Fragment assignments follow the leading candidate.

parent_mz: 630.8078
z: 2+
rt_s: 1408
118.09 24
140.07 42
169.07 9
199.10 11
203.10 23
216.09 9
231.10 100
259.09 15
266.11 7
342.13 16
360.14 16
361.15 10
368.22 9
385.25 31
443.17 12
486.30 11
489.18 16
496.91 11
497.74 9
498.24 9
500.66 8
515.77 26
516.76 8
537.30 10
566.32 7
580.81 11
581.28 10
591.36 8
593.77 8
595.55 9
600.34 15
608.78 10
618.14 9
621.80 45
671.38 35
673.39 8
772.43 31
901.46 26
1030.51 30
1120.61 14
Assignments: [(385.25, "y3 +PIR"), (486.30, "y4 +T"), (600.34, "y5 +N"), (671.38, "y6 +A"), (772.43, "y7 +T"), (901.46, "y8 +E"), (1030.51, "y9 +E"), (515.77, "y9++"), (231.10, "b2 +TE"), (360.14, "b3 +E"), (489.18, "b4 +E"), (342.13, "b3-H2O"), (203.10, "a2"), (621.80, "prec-H2O++")]
Proposed peptide: TEEETANTPIR
How sure: very strong, 99%
Modified residues: none
Formula: C51H85N15O22
Explained intensity: 59%
From protein: Small ribosomal subunit protein uS19 (rps19, I3R7Q5)
Position in protein: 62-72
Measured neutral mass: 1259.601 Da
Order not fixed by the main ion series: T1-E2, P9-R11

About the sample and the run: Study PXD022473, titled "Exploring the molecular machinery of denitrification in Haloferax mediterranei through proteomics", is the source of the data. Sample: Haloferax mediterranei ATCC 33500. The study characterises the membrane proteome of the haloarchaeon Haloferax mediterranei grown anaerobically with nitrate (denitrifying conditions). Membranes were solubilised with Triton X-100 into micelles, which were enriched for denitrification enzymes by two anion-exchange chromatography steps, and the crude extract and eluates were analysed by LC-MS/MS. Conditions of this sample: strain: R-4 (ATCC 33500); material: membrane fraction (detergent micelles); genotype: wild type; treatment: anaerobic with 50 mM nitrate (denitrifying); time: 6 days anaerobic incubation; medium: 20% salt water with 0.5% yeast extract; extract: Triton X-100 solubilised membrane proteins; method: reversed-phase peptide LC, positive ESI QTOF, Auto MS/MS. Peptides were generated by digestion with trypsin. Fragmentation type: CID.